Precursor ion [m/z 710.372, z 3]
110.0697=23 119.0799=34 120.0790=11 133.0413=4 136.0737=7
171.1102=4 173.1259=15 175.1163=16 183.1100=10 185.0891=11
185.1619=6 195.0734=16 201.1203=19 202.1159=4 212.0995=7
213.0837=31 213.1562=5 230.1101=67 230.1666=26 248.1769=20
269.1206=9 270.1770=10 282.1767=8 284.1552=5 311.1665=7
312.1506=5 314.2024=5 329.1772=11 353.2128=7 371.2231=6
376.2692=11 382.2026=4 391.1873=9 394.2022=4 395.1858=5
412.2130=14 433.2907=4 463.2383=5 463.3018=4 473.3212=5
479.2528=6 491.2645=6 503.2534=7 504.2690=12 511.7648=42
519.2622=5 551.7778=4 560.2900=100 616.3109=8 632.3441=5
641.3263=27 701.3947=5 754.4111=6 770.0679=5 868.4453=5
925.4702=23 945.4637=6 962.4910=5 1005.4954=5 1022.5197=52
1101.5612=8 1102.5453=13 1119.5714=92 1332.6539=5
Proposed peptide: TQVTVLGVPDPPGNLHLSER (0.99)
PTMs: none | Molecular formula: C93H153N27O30 | Calculated mass: 2128.1277 Da | Share of listed intensity explained: 77% | Bonds covered: 11 of 19 | From protein: Neural cell adhesion molecule L1-like protein (Chl1, P70232) | Organism: Mus musculus | Observed mass: 2128.094 Da | Order not fixed by the main ion series: T1-Q2, T4-D10, S18-E19
Ion assignments: 110.0697 is Imm-H, 171.1102 is int LG, 173.1259 is int VT-CO, 175.1163 is y1, 183.1100 is int VT-H2O, 185.1619 is int VL-CO, 201.1203 is int VT, 202.1159 is a2, 212.0995 is b2-H2O, 213.0837 is b2-NH3, 213.1562 is int VL, 230.1101 is b2, 269.1206 is int PGN, 270.1770 is int VLG, 311.1665 is b3-H2O, 312.1506 is b3-NH3, 314.2024 is int TVL, 329.1772 is b3, 371.2231 is int TVLG, 382.2026 is int PGNL, 391.1873 is y3, 412.2130 is b4-H2O, 463.2383 is y8(2+), 479.2528 is int PPGNL, 503.2534 is y9-NH3(2+), 504.2690 is y4, 511.7648 is y9(2+), 519.2622 is int PGNLH, 551.7778 is y10-NH3(2+), 560.2900 is y10(2+), 616.3109 is int PPGNLH, 632.3441 is int PGNLHL, 641.3263 is y5, 754.4111 is y6, 868.4453 is y7, 925.4702 is y8, 1005.4954 is y9-NH3, 1022.5197 is y9, 1101.5612 is y10-H2O, 1102.5453 is y10-NH3, 1119.5714 is y10

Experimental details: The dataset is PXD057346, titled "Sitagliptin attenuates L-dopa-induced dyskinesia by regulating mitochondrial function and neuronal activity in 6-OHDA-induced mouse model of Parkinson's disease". Sample species: Mus musculus. Sample details: run type: fraction series; material: striatum; mixed conditions: vehicle + L-dopa and sitagliptin + L-dopa; fraction: fraction 01. For digestion, trypsin was used. Instrument and fragmentation method: Orbitrap Exploris 240, HCD.